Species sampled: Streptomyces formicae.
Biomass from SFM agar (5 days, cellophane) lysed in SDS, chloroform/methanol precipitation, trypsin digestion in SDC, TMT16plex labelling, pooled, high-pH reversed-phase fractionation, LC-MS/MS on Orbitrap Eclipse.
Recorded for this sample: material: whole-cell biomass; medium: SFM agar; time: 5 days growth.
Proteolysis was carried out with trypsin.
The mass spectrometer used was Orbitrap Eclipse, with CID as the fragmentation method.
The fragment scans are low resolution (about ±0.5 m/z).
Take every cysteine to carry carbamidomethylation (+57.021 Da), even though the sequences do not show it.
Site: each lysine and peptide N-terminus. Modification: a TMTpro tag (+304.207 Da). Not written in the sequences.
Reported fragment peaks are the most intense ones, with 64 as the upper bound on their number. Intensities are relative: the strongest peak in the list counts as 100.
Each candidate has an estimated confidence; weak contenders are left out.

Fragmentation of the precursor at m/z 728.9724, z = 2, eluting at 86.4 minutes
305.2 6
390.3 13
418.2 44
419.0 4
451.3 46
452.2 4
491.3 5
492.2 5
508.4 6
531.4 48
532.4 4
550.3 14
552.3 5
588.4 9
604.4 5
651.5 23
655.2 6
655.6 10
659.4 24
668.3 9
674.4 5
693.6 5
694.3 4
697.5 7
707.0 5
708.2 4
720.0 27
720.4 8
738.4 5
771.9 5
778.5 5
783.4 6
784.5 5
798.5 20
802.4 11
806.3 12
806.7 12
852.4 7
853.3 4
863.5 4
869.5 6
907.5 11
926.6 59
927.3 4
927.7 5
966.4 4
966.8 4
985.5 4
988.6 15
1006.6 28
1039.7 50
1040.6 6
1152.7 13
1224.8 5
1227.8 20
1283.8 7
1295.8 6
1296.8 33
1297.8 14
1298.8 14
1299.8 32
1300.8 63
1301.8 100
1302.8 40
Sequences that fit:
  LIGAFTVK (prob. 99%)
Modified residues: only the fixed ones
Chemical formula: C57[13C]14H119N11[15N]4O16
Monoisotopic mass: 1455.9310 Da
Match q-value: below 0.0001
Neutral mass: 1455.930 Da
Residues whose order the peaks leave open: none
Identified fragments: 926.6 (y(6)), 1039.7 (y(7)), 531.4 (b(2)), 451.3 (y(1)), 418.2 (b(1)), 1006.6 (b(7)), 720.0 (p-H2O++), 659.4 (b(4)), 651.5 (y(3)), 798.5 (y(4)), 988.6 (b(7)-H2O), 550.3 (y(2)), 390.3 (a(1)), 907.5 (b(6)), 588.4 (b(3)), 852.4 (y(5)-NH3), 1040.6 (y(7) 13C), 869.5 (y(5)), 778.5 (a(5)), 853.3 (y(5)-NH3 13C), 452.2 (y(1) 13C)